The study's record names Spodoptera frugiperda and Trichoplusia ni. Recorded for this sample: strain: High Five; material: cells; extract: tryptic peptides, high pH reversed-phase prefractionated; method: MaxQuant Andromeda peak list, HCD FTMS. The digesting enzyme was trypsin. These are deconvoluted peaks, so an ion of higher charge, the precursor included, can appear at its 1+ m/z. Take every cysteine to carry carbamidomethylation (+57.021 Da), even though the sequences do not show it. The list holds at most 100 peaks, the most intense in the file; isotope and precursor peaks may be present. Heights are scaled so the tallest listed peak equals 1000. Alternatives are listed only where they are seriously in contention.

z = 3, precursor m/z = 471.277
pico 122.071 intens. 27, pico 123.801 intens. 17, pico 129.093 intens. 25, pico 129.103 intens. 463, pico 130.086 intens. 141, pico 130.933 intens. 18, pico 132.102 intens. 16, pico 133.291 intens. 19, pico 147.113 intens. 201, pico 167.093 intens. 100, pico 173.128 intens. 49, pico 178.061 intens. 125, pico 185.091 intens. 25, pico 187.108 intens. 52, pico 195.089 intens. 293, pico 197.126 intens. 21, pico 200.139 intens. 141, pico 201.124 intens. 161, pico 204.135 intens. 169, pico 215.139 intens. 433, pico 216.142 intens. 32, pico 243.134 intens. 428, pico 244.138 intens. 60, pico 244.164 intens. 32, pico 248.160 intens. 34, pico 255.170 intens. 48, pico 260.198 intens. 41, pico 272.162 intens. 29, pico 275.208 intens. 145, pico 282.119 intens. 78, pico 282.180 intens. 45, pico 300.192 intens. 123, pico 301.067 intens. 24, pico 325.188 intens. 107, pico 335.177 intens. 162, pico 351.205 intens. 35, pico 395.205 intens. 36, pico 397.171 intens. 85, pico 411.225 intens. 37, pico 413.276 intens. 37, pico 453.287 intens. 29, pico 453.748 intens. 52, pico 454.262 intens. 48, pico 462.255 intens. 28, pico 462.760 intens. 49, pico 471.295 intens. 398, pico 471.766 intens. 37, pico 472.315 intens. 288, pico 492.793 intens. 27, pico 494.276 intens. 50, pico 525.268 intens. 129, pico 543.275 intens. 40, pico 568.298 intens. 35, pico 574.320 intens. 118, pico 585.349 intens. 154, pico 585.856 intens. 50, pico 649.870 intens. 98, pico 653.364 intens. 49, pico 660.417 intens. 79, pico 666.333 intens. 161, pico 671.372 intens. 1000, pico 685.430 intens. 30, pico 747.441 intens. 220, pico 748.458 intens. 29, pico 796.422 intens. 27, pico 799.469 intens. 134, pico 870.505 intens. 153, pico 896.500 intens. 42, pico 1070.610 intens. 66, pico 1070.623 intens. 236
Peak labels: y(1) (147.113), y(2) (275.208), y(5) (574.320), y(6) (671.372), y(7) (799.469), y(8) (870.505), y(10) (1070.623), y(11)(2+) (585.349), y(12)(2+) (649.870), b(2) (243.134), y(1)-H2O (129.103), y(1)-NH3 (130.086), y(3)-NH3(2+) (187.108), y(6)-H2O (653.364), b(4)-H2O (411.225), a(2) (215.139), SL-CO internal (173.128), PS internal (185.091), AK internal (200.139), SL internal (201.124), SLA internal (272.162), VSL-H2O internal (282.180), VSL internal (300.192), PPSD internal (397.171), PPSDK internal (525.268), a(2) M+1 (216.142), b(2) M+1 (244.138), y(11)(2+) M+1 (585.856)
Assignment: LEVSLAKPPSDKK - 0.99
Elemental formula: C63H110N16O20
Monoisotopic mass: 1410.8082 Da
Intensity explained: 60%
Backbone bonds with an ion: 9 of 12
Residues the ladder does not order: S4-L5, P9-D11